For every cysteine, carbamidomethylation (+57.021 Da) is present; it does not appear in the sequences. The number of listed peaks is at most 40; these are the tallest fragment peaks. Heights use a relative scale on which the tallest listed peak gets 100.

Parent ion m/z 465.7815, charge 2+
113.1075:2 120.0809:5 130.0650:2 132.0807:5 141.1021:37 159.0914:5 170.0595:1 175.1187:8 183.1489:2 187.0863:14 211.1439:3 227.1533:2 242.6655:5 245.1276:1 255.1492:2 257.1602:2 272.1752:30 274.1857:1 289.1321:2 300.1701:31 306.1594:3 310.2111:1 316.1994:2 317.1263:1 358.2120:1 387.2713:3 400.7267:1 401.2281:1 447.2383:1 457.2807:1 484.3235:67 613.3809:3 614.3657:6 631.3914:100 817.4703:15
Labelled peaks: 175.1187 = y1 +R, 274.1857 = y2 +V, 387.2713 = y3 +L, 484.3235 = y4 +P, 242.6655 = y4²⁺, 631.3914 = y5 +F, 316.1994 = y5²⁺, 817.4703 = y6 +W, 300.1701 = b2 +LW, 447.2383 = b3 +F, 257.1602 = y2-NH3, 614.3657 = y5-NH3, 400.7267 = y6-NH3²⁺, 272.1752 = a2, 183.1489 = PL-CO internal, 211.1439 = PL internal, 245.1276 = FP internal, 310.2111 = PLV internal, 358.2120 = FPL internal, 457.2807 = FPLV internal, 120.0809 = imm F, 159.0914 = imm W, 401.2281 = y6-NH3²⁺ iso1
Proposed peptide: LWFPLVR
P(correct): 99%
Modified residues: none
Formula: C48H71N11O8
Calculated monoisotopic mass: 929.5487 Da
Error: -0.3 ppm
Intensity explained: 80%
Bond coverage: 6 of 6
Source protein: Ubiquitin carboxyl-terminal hydrolase 38 (USP38, Q8NB14)
Protein positions: 321-327
Taxon: Homo sapiens
Observed mass: 929.548 Da
Stretches of unproven order: none

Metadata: Source organism: Homo sapiens. Proteolysis was carried out with trypsin. The spectra were recorded with HCD fragmentation.